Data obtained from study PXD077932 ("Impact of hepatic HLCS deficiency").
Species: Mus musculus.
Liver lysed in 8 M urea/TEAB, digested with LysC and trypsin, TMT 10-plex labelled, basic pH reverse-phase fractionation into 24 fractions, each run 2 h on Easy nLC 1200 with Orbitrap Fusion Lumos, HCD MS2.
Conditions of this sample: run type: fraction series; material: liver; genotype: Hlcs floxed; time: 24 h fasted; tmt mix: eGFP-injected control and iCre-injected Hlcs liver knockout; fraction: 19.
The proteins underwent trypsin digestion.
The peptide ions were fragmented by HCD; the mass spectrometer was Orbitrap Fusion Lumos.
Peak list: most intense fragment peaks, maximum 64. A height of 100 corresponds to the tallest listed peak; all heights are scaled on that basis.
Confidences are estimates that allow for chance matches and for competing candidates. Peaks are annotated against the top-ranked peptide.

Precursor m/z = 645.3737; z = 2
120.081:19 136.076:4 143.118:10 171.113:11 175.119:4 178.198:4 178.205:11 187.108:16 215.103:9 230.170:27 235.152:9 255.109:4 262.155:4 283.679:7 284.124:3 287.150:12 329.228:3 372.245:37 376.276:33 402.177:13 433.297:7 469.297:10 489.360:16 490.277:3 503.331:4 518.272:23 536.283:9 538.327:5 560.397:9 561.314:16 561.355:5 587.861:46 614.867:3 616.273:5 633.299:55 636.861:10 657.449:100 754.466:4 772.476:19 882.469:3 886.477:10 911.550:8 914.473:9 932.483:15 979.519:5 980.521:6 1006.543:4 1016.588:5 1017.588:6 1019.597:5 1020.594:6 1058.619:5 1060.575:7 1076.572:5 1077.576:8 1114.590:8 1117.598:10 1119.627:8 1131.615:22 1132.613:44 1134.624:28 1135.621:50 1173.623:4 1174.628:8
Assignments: 376.276 (y1) | 489.360 (y2) | 560.397 (y3) | 657.449 (y4) | 329.228 (y4(2+)) | 772.476 (y5) | 538.327 (y7(2+)) | 587.861 (y8(2+)) | 215.103 (b2) | 518.272 (b4) | 633.299 (b5) | 914.473 (b8) | 754.466 (y5-H2O) | 911.550 (y6-NH3) | 1058.619 (y7-NH3) | 616.273 (b5-NH3) | 187.108 (a2) | 490.277 (a4) | 886.477 (a8) | 636.861 (p-NH3(2+)) | 284.124 (int DPA) | 120.081 (immonium F) | 230.170 (whole tag)
Proposed peptide: DVFRDPALK[TMT6plex] (prob. 0.99)
Modifications: a TMT 6/10/11-plex tag on K9
Calculated monoisotopic mass: 1288.7342 Da
Error: -1.1 ppm
Explained intensity: 50%
Bond coverage: 7 of 8
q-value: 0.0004
Species: Mus musculus
Observed mass: 1288.733 Da
Stretches of unproven order: F3-R4